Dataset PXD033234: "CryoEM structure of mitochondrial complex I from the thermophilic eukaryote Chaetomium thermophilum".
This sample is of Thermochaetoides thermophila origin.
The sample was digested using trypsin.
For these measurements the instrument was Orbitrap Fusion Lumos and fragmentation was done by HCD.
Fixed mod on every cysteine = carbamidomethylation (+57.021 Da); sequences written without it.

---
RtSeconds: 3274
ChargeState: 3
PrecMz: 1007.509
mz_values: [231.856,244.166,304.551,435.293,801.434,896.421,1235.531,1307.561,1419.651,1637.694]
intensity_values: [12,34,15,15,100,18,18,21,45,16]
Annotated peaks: 244.166 (y2); 801.434 (y14²⁺); 896.421 (y7); 1235.531 (b11); 1419.651 (b13)
Candidates:
1) FATNHISSFDDAIPPIATILCSYELPK | possible